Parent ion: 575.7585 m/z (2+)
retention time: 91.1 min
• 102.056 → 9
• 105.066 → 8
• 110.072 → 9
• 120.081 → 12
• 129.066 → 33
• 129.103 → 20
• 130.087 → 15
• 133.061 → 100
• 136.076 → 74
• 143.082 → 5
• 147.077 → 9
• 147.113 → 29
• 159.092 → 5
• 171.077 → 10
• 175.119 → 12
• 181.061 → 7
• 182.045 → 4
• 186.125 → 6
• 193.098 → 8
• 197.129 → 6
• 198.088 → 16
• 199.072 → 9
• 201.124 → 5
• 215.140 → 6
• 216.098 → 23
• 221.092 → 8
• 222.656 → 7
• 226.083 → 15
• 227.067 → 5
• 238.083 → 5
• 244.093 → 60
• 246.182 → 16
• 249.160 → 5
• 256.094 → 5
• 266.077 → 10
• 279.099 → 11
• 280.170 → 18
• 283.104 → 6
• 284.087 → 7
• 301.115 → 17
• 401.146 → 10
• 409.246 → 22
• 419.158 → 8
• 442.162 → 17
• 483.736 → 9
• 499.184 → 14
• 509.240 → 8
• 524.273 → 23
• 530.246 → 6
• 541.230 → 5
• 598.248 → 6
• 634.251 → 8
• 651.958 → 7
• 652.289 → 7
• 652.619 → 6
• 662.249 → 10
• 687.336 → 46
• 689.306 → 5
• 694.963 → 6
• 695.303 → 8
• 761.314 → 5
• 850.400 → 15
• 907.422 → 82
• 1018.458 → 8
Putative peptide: N[Deamidated]QGYYDYVK - high / NQ[Deamidated]GYYDYVK - very low
The fragments leave the site open.
Modifications: deamidation on N1 | Chemical formula: C53H71N11O18 | Theoretical neutral mass: 1149.4979 Da | Mass error: +4.0 ppm | From protein: 2-oxoglutarate dehydrogenase complex component E1 (OGDH, Q02218) | Organism: Homo sapiens | Measured neutral mass: 1149.502 Da | Residues the ladder does not order: N1-Q2
Assigned peaks (first sequence):
- 129.103: y1-H2O+
- 130.087: y1-NH3+
- 136.076: imm(Y)
- 147.113: y1+
- 193.098: int GY-CO
- 216.098: a2+
- 221.092: int GY
- 226.083: b2-H2O+
- 227.067: b2-NH3+
- 244.093: b2+
- 246.182: y2+
- 279.099: int YD
- 283.104: b3-H2O+
- 284.087: b3-NH3+
- 301.115: b3+
- 409.246: y3+
- 442.162: int YYD
- 499.184: int GYYD
- 509.240: y8-H2O++
- 524.273: y4+
- 541.230: int YDYV
- 687.336: y5+
- 850.400: y6+
- 907.422: y7+
- 1018.458: y8-NH3+

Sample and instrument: The biological material was derived from Homo sapiens. Proteins were cut into peptides with trypsin. Fragmentation = HCD.